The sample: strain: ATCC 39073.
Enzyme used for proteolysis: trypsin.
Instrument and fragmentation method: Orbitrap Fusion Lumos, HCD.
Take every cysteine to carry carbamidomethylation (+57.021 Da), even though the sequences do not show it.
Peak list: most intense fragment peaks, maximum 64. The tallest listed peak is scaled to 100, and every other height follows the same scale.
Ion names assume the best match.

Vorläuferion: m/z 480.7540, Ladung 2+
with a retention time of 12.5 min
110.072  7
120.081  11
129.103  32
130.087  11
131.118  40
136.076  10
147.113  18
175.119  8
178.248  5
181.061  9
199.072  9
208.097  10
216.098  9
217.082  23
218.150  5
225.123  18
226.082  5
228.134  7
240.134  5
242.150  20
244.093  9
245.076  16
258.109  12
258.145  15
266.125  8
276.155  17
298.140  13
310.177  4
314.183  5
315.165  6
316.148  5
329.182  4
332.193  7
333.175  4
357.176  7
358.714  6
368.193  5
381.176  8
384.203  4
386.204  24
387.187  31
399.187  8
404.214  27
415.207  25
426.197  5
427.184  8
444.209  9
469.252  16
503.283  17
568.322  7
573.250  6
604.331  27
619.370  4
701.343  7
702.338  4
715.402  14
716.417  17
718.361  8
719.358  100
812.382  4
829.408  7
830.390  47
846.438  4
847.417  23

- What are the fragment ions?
  y1-H2O (129.103); y1-NH3 (130.087); y1 (147.113); DT-H2O internal (199.072); QD-CO internal (216.098); DT internal (217.082); b2-NH3 (225.123); VQ internal (228.134); b2 (242.150); QD internal (244.093); QE internal (258.109); y2-H2O (258.145); y2 (276.155); a3 (329.182); b3 (357.176); y3-H2O (386.204); y3-NH3 (387.187); y3 (404.214); y7-H2O++ (415.207); QDTV internal (444.209); y4 (503.283); y5 (604.331); y6-H2O (701.343); y6-NH3 (702.338); y6 (719.358); y7-H2O (829.408); y7-NH3 (830.390); y7 (847.417)

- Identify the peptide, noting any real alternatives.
  LQDTVQEK
Confidence: very high, 99%

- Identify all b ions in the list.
  b2 and b3.